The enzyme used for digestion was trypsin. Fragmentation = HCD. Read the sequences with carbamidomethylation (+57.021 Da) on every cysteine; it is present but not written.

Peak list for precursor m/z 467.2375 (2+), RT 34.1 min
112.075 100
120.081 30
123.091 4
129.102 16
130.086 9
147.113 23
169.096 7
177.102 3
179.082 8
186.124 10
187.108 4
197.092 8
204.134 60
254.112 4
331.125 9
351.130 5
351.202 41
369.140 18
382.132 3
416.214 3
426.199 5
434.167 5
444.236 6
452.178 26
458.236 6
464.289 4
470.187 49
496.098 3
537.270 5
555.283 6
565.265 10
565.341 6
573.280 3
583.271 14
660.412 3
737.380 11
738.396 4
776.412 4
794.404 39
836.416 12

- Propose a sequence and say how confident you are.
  {"[Acetyl]-PGGDTIFGK": "99%"}

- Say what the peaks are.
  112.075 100 a1
120.081 30 immonium F
123.091 4 unknown
129.102 16 y1-H2O
130.086 9 y1-NH3
147.113 23 y1
169.096 7 a2
177.102 3 unknown
179.082 8 b2-H2O
186.124 10 y2-H2O
187.108 4 y2-NH3
197.092 8 b2
204.134 60 y2
254.112 4 b3
331.125 9 internal GGDT
351.130 5 b4-H2O
351.202 41 y3
369.140 18 b4
382.132 3 unknown
416.214 3 unknown
426.199 5 unknown
434.167 5 unknown
444.236 6 unknown
452.178 26 b5-H2O
458.236 6 p-H2O++
464.289 4 y4
470.187 49 b5
496.098 3 unknown
537.270 5 unknown
555.283 6 unknown
565.265 10 b6-H2O
565.341 6 unknown
573.280 3 unknown
583.271 14 b6
660.412 3 unknown
737.380 11 y7
738.396 4 unknown
776.412 4 unknown
794.404 39 y8
836.416 12 unknown